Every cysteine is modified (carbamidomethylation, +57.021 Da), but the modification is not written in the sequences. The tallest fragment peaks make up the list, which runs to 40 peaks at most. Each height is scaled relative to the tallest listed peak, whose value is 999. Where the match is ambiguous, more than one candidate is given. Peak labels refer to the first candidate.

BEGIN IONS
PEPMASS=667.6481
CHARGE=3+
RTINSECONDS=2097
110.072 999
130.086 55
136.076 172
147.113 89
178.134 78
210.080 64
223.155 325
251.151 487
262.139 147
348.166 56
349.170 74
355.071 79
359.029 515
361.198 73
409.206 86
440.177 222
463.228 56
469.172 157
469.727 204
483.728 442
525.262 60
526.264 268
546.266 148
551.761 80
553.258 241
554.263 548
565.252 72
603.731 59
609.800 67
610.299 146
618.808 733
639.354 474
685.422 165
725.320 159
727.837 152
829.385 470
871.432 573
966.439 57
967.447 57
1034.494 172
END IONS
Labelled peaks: immonium H 110.072, y(1)-NH3 130.086, immonium Y 136.076, y(1) 147.113, a(2) 223.155, b(2) 251.151, y(2) 262.139, b(3)-H2O 361.198, y(3) 409.206, b(4)-NH3 463.228, b(8)++ 483.728, y(4) 546.266, b(9)++ 565.252, int(PLDHF) 610.299, int(PLDHFD) 725.320, b(12)++ 727.837, b(7) 829.385, y(7) 871.432, b(8) 966.439, b(8) isotope 967.447, y(8) 1034.494
Shortlist:
* HLQTYGEHYPLDHFDK via the M+1 peak 0.90
PTMs: none | Molecular formula: C92H126N24O27 | Monoisotopic mass: 1998.9224 Da | Cleavages seen: 8 of 15 | Organism: Homo sapiens | Precursor neutral mass: 1999.922 Da (M+1 peak) | Order taken from the database: H1-L2, Q3-E7, P10-D12

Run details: The material is from Homo sapiens. Protease used: trypsin. Note that fragmentation was by HCD.